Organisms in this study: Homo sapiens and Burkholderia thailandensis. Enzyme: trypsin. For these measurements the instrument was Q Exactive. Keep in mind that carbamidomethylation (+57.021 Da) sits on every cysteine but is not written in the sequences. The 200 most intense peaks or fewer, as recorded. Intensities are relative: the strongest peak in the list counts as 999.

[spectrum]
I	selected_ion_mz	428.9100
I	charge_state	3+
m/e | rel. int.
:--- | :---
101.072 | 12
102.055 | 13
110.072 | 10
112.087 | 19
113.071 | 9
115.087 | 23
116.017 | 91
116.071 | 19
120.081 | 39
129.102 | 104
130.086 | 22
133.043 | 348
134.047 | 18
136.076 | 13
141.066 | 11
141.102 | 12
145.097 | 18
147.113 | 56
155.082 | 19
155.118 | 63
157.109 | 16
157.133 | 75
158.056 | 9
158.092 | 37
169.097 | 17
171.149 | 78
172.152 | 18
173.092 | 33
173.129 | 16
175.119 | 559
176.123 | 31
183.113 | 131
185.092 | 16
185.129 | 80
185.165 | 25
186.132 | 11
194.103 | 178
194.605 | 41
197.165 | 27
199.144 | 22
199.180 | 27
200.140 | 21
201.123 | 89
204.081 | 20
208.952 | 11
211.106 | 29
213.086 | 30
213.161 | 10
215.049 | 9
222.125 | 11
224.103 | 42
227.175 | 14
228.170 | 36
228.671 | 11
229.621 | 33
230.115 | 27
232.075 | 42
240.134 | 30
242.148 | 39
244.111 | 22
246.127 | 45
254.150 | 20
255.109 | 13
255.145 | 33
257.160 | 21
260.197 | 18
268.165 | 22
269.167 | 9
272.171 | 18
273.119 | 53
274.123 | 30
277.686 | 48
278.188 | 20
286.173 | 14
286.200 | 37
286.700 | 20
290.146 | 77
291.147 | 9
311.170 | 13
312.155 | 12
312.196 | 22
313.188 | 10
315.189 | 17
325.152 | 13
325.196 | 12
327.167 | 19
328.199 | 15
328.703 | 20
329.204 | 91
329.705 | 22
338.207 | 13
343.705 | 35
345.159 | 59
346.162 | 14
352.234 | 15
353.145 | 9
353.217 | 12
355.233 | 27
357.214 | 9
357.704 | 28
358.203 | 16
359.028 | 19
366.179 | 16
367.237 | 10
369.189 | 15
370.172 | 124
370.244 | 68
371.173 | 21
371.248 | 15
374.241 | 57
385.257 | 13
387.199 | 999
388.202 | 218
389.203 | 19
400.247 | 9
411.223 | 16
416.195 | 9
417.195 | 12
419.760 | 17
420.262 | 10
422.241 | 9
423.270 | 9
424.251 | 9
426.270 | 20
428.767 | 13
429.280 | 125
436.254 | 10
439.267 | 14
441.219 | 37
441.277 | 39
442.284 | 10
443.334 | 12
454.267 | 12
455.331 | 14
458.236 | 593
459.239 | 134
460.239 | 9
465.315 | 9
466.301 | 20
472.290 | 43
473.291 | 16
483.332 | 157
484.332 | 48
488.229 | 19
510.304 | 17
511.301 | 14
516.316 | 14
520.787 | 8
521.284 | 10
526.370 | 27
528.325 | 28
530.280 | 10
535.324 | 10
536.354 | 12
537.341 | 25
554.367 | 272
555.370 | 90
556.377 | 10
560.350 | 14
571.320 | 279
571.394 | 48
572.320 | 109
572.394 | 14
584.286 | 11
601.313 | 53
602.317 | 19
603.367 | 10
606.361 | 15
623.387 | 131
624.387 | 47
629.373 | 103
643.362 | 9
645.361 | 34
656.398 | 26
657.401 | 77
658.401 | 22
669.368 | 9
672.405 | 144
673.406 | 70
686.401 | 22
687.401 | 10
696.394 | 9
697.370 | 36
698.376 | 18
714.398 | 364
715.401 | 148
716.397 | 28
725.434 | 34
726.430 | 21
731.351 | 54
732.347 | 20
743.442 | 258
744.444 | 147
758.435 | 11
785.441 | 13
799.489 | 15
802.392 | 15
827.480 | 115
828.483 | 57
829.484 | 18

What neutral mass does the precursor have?
The m/z less the proton mass (1.00728), all multiplied by 3, is 1283.708 Da.

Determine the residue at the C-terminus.
Arginine, i.e. R.

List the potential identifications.
KQLIACLAPDR
Match confidence: almost certain, 99%

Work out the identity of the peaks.
175.119  y1
290.146  y2
387.199  y3
194.103  y3^2+
458.236  y4
229.621  y4^2+
571.320  y5
731.351  y6
366.179  y6^2+
802.392  y7
257.160  b2
370.244  b3
483.332  b4
554.367  b5
277.686  b5^2+
714.398  b6
357.704  b6^2+
827.480  b7
157.109  y1-H2O
158.092  y1-NH3
273.119  y2-NH3
369.189  y3-H2O
370.172  y3-NH3
240.134  b2-NH3
120.081  b2-H2O^2+
352.234  b3-H2O
353.217  b3-NH3
465.315  b4-H2O
466.301  b4-NH3
536.354  b5-H2O
537.341  b5-NH3
697.370  b6-NH3
455.331  a4
526.370  a5
686.401  a6
799.489  a7
141.102  int. AP-CO
157.133  int. IA-CO
169.097  int. AP
185.092  int. PD-CO
185.129  int. IA
199.180  int. LI-CO
204.081  int. AC-CO
213.086  int. PD
227.175  int. LI
232.075  int. AC
242.148  int. QL
246.127  int. CL-CO
274.123  int. CL
345.159  int. IAC
355.233  int. QLI
416.195  int. ACLA
426.270  int. QLIA
101.072  Imm-Q
112.087  Imm-R-NH3
133.043  Imm-C(cam)
134.047  Imm-C(cam) M+1
176.123  y1 M+1
186.132  int. IA M+1
194.605  y3^2+ M+1
278.188  b5^2+ M+1
291.147  y2 M+1
346.162  int. IAC M+1
358.203  b6^2+ M+1
371.173  y3-NH3 M+1
371.248  b3 M+1
388.202  y3 M+1
389.203  y3 M+2
459.239  y4 M+1
460.239  y4 M+2
484.332  b4 M+1
555.370  b5 M+1
556.377  b5 M+2
572.320  y5 M+1
687.401  a6 M+1
698.376  b6-NH3 M+1
715.401  b6 M+1
828.483  b7 M+1
829.484  b7 M+2

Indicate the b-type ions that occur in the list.
b2, b3, b4, b5, b6 and b7.

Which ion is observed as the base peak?
The annotation at m/z 387.199 is y3, which stands for the last 3 residues (PDR), charge 1+.

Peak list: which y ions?
y1, y2, y3, y4, y5, y6 and y7.